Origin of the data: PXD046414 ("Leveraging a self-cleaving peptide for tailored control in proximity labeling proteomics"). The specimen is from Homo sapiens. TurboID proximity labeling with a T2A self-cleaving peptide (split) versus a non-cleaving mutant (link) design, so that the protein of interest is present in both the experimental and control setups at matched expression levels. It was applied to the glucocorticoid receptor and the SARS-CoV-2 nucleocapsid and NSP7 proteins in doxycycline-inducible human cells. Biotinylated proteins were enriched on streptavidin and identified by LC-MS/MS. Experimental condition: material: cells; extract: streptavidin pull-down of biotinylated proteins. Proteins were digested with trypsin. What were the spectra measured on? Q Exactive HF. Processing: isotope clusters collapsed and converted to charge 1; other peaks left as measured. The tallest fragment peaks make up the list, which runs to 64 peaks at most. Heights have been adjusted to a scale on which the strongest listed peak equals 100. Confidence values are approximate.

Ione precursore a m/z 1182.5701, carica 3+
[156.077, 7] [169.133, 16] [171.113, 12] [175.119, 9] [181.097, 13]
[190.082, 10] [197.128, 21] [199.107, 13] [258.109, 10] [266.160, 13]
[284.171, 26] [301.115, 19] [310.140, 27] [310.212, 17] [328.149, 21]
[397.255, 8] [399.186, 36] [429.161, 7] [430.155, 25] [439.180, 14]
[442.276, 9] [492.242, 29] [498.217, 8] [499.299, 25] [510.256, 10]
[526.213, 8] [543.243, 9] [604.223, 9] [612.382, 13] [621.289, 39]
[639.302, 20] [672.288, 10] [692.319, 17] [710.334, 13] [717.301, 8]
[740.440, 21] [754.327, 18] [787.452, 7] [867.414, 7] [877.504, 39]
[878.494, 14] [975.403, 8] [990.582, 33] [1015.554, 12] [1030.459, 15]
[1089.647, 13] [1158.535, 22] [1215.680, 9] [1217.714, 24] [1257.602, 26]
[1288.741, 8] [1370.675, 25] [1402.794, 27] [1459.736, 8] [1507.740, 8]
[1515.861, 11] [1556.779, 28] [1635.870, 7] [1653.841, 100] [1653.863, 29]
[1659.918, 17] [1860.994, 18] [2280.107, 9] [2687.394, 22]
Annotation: y2-H2O at 266.160 | y2 at 284.171 | b3 at 301.115 | internal PPD at 310.140 | y3 at 397.255 | internal PDES at 429.161 | b4 at 430.155 | internal PPDE at 439.180 | b5-NH3 at 526.213 | b5 at 543.243 | b6 at 672.288 | y6 at 787.452 | y8 at 1015.554 | y10 at 1215.680 | y12 at 1459.736 | y13 at 1556.779 | y14-H2O at 1635.870 | y14 at 1653.841
Peptide call: DGQEIELECGTQLCLLFPPDESIDLYQVIHK
How sure: strong, 90%
Other contenders: n/a
Molecular formula: C157H245N37O52S2
Error: -6.2 ppm
Matched intensity: 30%
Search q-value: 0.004
From protein: YTH domain-containing protein 1 (YTHDC1, Q96MU7)
Organism: Homo sapiens
Observed mass: 3544.688 Da
Order not fixed by the main ion series: D1-Q3, L7-F17, D20-E21, S22-I23, D24-L25, Y26-V28, H30-K31